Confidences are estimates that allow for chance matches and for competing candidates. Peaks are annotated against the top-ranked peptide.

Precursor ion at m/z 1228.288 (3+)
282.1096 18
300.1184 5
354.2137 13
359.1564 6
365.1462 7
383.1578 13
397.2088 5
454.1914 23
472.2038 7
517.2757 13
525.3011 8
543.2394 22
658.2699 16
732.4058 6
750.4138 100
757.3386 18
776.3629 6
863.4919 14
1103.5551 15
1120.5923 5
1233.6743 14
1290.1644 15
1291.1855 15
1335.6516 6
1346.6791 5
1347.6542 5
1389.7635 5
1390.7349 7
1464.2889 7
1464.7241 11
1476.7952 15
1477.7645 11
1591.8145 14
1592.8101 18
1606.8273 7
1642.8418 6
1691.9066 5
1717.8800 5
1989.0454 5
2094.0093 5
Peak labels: [(397.2088, "y3+"), (525.3011, "y4+"), (750.4138, "y6+"), (863.4919, "y7+"), (1120.5923, "y9+"), (1233.6743, "y10+"), (1389.7635, "y12+"), (1476.7952, "y13+"), (1591.8145, "y14+"), (1989.0454, "y18+"), (1290.1644, "y23++"), (300.1184, "b3+"), (472.2038, "b5+"), (543.2394, "b6+"), (658.2699, "b7+"), (757.3386, "b8+"), (732.4058, "y6-H2O+"), (1103.5551, "y9-NH3+"), (282.1096, "b3-H2O+"), (383.1578, "b4-H2O+"), (454.1914, "b5-H2O+"), (354.2137, "int PQK"), (359.1564, "int TAAD"), (517.2757, "int PQKY"), (1592.8101, "y14+ M+1")]
Best hit: DPSTAADVFSLPHDQLGQLVDSGVIQEIPQKYSK (0.90)
Modified residues: none | Formula: C163H256N42O55 | Calculated monoisotopic mass: 3681.8526 Da | Share of listed intensity explained: 79% | Measured neutral mass: 3681.842 Da | Order not fixed by the main ion series: D1-S3, T4-A5, F9-L11, P12-L16, G17-V20, G23-V24, Q26-E27, P29-Q30, Y32-K34

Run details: organism=Streptococcus mutans serotype C. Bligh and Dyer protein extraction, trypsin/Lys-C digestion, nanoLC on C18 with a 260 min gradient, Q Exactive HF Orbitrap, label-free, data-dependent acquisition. Sample conditions: material: cytoplasmic membrane; medium: Terleckyj defined medium; genotype: srtA deletion. The peptides result from digestion with trypsin. What were the spectra measured on? Q Exactive HF.